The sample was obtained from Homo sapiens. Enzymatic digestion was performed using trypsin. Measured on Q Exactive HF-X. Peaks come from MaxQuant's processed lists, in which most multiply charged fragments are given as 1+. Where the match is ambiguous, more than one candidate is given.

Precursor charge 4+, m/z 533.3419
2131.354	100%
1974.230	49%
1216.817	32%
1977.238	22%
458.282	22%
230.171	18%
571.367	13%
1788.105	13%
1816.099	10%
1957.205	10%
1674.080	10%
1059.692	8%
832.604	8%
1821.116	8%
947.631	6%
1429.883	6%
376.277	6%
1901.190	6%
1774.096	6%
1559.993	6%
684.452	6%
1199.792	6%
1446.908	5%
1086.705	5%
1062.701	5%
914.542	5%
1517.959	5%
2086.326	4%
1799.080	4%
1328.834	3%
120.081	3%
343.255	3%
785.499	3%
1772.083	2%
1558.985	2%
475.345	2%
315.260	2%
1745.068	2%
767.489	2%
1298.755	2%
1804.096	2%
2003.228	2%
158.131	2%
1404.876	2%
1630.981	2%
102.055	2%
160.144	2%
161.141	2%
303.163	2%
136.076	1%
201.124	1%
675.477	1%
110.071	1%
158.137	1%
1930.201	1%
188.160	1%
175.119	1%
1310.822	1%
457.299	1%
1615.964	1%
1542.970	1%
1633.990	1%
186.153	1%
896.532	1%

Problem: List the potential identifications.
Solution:
- [TMT6plex]-IDILTELRDK[TMT6plex]VK[TMT6plex] - 99%

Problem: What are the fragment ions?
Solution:
  1216.817 y6+
  458.282 b2+
  230.171 cleaved tag
  571.367 b3+
  1788.105 y11+
  832.604 y3+
  947.631 y4+
  1429.883 y8-NH3+
  376.277 y1+
  1559.993 y9+
  684.452 b4+
  1199.792 y6-NH3+
  1446.908 y8+
  1086.705 y5-NH3+
  914.542 b6+
  1328.834 y7-NH3+
  343.255 b1+
  785.499 b5+
  475.345 y2+
  315.260 a1+
  767.489 b5-H2O+
  1298.755 b9+
  102.055 immonium E
  1542.970 y9-NH3+
  896.532 b6-H2O+